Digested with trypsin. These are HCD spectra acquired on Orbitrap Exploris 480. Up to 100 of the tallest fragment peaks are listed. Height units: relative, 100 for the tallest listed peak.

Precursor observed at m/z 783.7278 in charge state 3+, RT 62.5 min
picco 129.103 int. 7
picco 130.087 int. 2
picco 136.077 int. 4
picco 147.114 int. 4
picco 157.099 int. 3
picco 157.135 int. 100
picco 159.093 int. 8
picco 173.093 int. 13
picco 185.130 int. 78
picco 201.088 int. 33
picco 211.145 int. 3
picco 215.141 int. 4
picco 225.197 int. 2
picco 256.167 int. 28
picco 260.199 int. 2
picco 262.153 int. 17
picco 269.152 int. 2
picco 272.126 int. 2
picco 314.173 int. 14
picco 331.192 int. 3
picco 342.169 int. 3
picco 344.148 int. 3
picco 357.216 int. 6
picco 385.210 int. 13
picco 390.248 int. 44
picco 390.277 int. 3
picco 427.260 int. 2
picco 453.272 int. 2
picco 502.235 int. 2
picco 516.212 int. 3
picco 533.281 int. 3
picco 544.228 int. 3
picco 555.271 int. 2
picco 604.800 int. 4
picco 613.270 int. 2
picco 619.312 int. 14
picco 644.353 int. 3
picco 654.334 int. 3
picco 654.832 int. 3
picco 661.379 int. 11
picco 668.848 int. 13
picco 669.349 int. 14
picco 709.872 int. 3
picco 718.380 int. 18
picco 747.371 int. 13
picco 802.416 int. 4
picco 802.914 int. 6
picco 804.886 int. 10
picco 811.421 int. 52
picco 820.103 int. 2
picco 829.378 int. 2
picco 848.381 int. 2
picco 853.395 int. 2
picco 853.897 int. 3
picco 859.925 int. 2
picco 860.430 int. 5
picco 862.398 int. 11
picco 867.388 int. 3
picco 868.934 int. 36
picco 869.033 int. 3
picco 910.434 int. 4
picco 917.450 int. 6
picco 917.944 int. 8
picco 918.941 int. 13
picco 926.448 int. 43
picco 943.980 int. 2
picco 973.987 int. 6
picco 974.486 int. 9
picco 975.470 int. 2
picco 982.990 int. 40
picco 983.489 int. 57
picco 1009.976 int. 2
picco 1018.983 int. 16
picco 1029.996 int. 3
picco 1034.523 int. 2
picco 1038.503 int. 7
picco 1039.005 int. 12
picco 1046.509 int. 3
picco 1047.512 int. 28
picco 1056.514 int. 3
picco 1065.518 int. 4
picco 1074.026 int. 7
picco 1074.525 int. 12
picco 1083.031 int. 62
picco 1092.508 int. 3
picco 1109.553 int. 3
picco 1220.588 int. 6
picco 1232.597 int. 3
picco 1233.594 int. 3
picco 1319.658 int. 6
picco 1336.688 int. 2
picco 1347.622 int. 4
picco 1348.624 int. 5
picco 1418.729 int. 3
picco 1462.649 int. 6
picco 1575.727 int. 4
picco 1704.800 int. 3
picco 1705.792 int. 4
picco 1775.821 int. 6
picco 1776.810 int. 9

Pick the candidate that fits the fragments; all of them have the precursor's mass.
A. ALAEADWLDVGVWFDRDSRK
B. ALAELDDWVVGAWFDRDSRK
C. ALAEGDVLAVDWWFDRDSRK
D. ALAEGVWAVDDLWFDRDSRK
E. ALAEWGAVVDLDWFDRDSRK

Candidate B.

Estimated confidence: 0.99
Marked peaks: 157.14 [a2]; 185.13 [b2]; 1083.03 [y18 2+]; 983.49 [y16 2+ iso1]; 811.42 [y13 2+]; 390.25 [y3]; 926.45 [y15 2+]; 982.99 [y16 2+]; 868.93 [y14 2+]; 201.09 [int(AE)]; 1047.51 [y17 2+]; 256.17 [b3]; 718.38 [y12 2+]; 314.17 [int(LAE)]; 669.35 [y11 2+ iso1]; 619.31 [y10 2+]; 385.21 [b4]; 173.09 [int(AE-CO)]; 668.85 [y11 2+]; 1074.53 [y18-NH3 2+]; 1039.01 [y17-NH3 2+]; 661.38 [y5]; 974.49 [y16-NH3 2+]; 917.94 [y15-H2O 2+ iso1]; 159.09 [imm. W]; 129.10 [y1-H2O]; 1038.50 [y17-H2O 2+]; 1074.03 [y18-H2O 2+]; 973.99 [y16-H2O 2+]; 1319.66 [y11-NH3]; 357.22 [a4]; 917.45 [y15-H2O 2+]; 1220.59 [y10-NH3]; 802.91 [y13-NH3 2+]; 147.11 [y1]; 802.42 [y13-H2O 2+]; 157.10 [int(VG)]; 1418.73 [y12-NH3]; 331.19 [y5 2+]; 516.21 [int(DDWV)]; 709.87 [y12-NH3 2+]; 344.15 [int(LDD)]; 644.35 [y5-NH3]; 1109.55 [y8]; 427.26 [int(LAEL)]; 130.09 [y1-NH3]; 1336.69 [y11]; 859.93 [y14-H2O 2+]